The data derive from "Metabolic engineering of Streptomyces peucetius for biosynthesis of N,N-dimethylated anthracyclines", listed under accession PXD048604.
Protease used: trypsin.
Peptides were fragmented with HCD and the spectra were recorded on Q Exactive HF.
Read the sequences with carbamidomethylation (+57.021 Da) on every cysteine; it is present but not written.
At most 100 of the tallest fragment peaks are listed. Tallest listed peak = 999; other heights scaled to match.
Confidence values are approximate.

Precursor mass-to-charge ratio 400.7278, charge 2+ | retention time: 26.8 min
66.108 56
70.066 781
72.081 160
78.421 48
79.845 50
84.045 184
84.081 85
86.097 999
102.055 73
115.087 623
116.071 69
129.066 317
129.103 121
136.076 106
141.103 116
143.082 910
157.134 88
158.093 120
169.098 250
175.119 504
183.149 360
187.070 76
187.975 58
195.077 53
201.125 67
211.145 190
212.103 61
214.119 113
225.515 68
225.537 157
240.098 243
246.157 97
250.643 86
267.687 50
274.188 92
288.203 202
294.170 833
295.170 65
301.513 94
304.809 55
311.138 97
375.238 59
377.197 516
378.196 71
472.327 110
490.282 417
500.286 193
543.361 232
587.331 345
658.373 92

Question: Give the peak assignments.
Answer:
- 70.066: imm. P
- 86.097: imm. L/I
- 115.087: a2
- 141.103: internal AP-CO
- 143.082: b2
- 158.093: y1-NH3
- 169.098: internal AP
- 175.119: y1
- 183.149: internal PL-CO
- 211.145: internal PL
- 214.119: b3
- 246.157: y2
- 294.170: y5^2+
- 377.197: y3
- 490.282: y4
- 587.331: y5
- 658.373: y6

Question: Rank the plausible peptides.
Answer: AAAPLMAR, 0.99

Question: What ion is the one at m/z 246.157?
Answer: m/z 246.157 is due to y2, that is, the last 2 residues (AR), charge 1+.

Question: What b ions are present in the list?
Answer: b2 and b3.

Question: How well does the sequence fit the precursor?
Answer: Error in ppm: +4.5 (calculated m/z 400.7260).

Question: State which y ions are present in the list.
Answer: y1, y2, y3, y4, y5 and y6.